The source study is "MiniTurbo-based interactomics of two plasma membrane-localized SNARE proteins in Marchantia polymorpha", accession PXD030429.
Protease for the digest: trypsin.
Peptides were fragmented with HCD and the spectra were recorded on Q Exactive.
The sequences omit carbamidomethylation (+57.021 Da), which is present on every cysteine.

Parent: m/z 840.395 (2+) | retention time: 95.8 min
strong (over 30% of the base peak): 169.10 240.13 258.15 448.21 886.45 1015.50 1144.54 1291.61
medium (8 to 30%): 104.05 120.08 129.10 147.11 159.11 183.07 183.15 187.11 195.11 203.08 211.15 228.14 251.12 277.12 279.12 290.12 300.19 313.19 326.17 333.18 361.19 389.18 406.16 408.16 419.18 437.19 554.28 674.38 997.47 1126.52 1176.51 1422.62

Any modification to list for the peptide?
None to report.

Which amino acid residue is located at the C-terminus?
Lysine (K).

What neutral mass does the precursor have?
It is 1678.775 Da, since (m/z − 1.00728) × 2 gives that value.

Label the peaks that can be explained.
y1 +K	147.11
y3 +GE	333.18
y4 +D	448.21
y6 +LI	674.38
y8 +PD	886.45
y9 +E	1015.50
y10 +E	1144.54
y11 +F	1291.61
b2 +VS	187.11
b3 +A	258.15
b4 +M	389.18
y1-H2O	129.10
b2-H2O	169.10
b3-H2O	240.13
a2	159.11
a4	361.19
AM internal	203.08
MF-CO internal	251.12
FE internal	277.12
MF internal	279.12
SAM internal	290.12
PDL internal	326.17
FEE internal	406.16
MFE internal	408.16
SAMF internal	437.19
PDLID internal	554.28
M immonium	104.05
F immonium	120.08

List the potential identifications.
VSAMFEEPDLIDGEK
Match probability: 0.99

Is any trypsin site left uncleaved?
It has none.